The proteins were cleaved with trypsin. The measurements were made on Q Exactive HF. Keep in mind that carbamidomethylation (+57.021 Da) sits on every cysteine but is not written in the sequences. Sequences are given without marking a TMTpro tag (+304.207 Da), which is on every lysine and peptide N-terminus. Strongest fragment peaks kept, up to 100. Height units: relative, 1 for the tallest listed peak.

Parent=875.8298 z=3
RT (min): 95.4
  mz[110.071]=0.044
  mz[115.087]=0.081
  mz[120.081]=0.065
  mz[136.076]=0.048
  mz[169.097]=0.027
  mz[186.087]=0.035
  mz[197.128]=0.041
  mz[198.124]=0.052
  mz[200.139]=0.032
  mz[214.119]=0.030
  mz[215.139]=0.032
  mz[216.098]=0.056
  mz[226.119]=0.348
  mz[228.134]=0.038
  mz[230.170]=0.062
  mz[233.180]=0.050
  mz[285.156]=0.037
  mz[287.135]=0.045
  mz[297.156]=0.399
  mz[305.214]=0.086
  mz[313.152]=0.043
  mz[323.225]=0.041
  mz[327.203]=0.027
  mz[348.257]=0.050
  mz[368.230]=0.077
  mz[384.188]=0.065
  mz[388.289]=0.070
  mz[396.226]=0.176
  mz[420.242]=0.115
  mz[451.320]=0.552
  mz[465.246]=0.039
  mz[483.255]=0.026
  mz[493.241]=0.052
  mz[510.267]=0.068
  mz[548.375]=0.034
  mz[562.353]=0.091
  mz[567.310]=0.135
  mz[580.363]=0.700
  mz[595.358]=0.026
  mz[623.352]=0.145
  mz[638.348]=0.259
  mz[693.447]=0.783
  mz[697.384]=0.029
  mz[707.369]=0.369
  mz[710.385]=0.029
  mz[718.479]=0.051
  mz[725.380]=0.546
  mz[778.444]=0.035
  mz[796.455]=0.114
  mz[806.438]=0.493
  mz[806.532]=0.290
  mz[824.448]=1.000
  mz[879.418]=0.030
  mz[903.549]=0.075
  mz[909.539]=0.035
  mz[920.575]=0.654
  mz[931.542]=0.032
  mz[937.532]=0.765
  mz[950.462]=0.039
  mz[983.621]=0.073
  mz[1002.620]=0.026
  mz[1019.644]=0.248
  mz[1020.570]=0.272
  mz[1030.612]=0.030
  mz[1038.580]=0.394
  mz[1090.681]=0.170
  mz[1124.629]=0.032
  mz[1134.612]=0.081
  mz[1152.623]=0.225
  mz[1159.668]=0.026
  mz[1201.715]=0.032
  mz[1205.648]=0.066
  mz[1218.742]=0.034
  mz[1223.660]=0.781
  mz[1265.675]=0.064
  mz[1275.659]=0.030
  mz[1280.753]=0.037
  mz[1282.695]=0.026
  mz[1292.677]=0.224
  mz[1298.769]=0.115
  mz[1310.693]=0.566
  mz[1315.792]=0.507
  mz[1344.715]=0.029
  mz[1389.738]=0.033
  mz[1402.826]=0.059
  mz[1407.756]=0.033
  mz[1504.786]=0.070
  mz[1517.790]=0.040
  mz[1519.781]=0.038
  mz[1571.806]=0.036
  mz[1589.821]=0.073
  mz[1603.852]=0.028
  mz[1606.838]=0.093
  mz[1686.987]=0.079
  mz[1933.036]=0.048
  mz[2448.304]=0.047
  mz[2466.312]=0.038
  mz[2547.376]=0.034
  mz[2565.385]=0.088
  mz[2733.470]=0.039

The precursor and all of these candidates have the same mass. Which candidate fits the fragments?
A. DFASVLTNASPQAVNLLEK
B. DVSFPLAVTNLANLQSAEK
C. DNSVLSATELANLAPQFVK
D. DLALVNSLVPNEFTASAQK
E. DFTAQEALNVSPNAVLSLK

The answer is A, DFASVLTNASPQAVNLLEK. Matched b and y fragment ions: 23 for A, 4 for B, 3 for C, 3 for D and 3 for E.

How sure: very high, 99%
Fragment matches: {"824.448": "b5", "693.447": "y3", "1223.660": "b9", "937.532": "b6", "580.363": "y2", "920.575": "y5", "1310.693": "b10", "451.320": "y1", "725.380": "b4", "1315.792": "y9", "806.438": "b5-18", "297.156": "internal-PQA", "1038.580": "b7", "707.369": "b4-18", "226.119": "internal-PQ", "806.532": "y4", "1020.570": "b7-18", "638.348": "b3", "1019.644": "y6", "1152.623": "b8", "1292.677": "b10-18", "396.226": "internal-PQAV", "1090.681": "y7", "623.352": "internal-PQAVNL", "567.310": "b2", "1298.769": "y9-17", "420.242": "b1", "796.455": "a5", "1606.838": "b13", "562.353": "y2-18", "305.214": "intact tag", "1134.612": "b8-18", "903.549": "y5-17", "1589.821": "b13-17", "510.267": "internal-PQAVN", "1205.648": "b9-18", "120.081": "immonium F", "384.188": "internal-ASPQ", "1402.826": "y10", "216.098": "internal-TN", "198.124": "internal-PQ-28", "1933.036": "b16", "287.135": "internal-TNA", "313.152": "internal-SPQ", "197.128": "internal-LT-18", "1517.790": "b12-18", "228.134": "internal-NL", "285.156": "internal-AVN", "186.087": "internal-NA", "909.539": "a6", "1218.742": "y8", "1389.738": "b11-18", "1407.756": "b11", "1124.629": "a8", "200.139": "internal-NL-28", "215.139": "internal-LT", "1201.715": "y8-17", "214.119": "internal-VN", "697.384": "a4", "327.203": "internal-VNL", "1282.695": "a10", "1002.620": "y6-17"}